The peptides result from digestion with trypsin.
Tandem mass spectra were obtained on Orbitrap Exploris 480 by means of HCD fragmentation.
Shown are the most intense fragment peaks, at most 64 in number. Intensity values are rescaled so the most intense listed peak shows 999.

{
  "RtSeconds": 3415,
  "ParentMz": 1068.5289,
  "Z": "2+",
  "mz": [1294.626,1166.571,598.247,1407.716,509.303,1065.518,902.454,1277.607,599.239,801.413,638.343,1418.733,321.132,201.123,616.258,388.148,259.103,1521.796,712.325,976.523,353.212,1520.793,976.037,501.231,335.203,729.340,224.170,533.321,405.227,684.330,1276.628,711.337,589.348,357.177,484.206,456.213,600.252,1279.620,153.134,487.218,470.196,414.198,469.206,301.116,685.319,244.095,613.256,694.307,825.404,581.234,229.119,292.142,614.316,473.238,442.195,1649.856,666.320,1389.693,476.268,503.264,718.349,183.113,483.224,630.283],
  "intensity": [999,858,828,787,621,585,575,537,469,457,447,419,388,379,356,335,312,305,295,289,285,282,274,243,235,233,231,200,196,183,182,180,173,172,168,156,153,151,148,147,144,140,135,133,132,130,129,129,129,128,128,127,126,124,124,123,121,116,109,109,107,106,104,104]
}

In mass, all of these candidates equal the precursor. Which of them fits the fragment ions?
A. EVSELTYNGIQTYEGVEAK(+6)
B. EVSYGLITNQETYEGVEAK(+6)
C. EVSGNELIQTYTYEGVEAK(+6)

Candidate C.

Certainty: confident
Annotated peaks: 153.134 y1; 201.123 a2; 224.170 y2; 229.119 b2; 244.095 internal-NE; 259.103 internal-SGN; 301.116 internal-GNE; 335.203 y3-H2O; 353.212 y3; 357.177 internal-NEL; 388.148 internal-SGNE; 414.198 internal-GNEL; 469.206 b5-H2O; 470.196 b5-NH3; 487.218 b5; 509.303 y5; 598.247 b6-H2O; 599.239 b6-NH3; 616.258 b6; 638.343 y6; 711.337 b7-H2O; 712.325 b7-NH3; 729.340 b7; 801.413 y7; 825.404 b8-NH3; 902.454 y8; 1065.518 y9; 1166.571 y10; 1276.628 y11-H2O; 1277.607 y11-NH3; 1294.626 y11; 1389.693 y12-H2O; 1407.716 y12; 1520.793 y13; 1521.796 y13 M+1; 1649.856 y14